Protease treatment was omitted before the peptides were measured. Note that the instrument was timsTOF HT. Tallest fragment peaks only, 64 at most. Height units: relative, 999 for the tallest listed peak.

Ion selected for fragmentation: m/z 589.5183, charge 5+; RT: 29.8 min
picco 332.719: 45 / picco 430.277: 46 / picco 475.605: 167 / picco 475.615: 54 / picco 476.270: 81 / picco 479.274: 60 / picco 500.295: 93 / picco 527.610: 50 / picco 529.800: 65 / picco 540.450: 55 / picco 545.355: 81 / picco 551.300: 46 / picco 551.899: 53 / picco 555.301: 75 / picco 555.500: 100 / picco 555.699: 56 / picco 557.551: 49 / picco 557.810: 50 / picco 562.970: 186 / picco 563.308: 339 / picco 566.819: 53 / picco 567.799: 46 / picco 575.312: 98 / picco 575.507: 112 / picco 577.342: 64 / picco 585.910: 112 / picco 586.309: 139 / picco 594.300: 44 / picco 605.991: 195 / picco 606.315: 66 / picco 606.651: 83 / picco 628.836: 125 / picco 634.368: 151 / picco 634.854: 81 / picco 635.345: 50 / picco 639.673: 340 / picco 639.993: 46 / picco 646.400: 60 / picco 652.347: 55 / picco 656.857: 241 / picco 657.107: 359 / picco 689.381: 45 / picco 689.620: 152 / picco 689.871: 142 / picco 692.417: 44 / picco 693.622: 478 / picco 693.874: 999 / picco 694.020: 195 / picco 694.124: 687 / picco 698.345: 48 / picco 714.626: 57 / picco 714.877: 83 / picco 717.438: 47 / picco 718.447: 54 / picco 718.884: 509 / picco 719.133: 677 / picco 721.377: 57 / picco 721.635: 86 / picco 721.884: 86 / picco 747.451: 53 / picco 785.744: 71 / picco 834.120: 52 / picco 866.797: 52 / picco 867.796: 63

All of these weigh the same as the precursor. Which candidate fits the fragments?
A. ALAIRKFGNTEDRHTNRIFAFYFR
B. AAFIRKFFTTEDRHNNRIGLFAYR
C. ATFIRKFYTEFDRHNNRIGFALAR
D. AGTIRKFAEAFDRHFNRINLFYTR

C, sequence ATFIRKFYTEFDRHNNRIGFALAR. Totals of matched b and y ions: 0 for A, 1 for B, 12 for C and 2 for D.

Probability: 99%
Matched peaks: 430.28 = y4 | 577.34 = y5 | 634.37 = y6 | 747.45 = y7 | 634.85 = y11++ | 475.61 = y12+++ | 562.97 = y14+++ | 605.99 = y15+++ | 639.67 = y16+++ | 694.02 = y17+++ | 785.74 = y19+++ | 575.31 = y23^5 | 717.44 = b6 | 557.81 = y10-NH3++ | 693.87 = b11-H2O++ | 585.91 = precursor-H2O^5 | 545.36 = int FIRK | 563.31 = y14+++ isotope | 575.51 = y23^5 isotope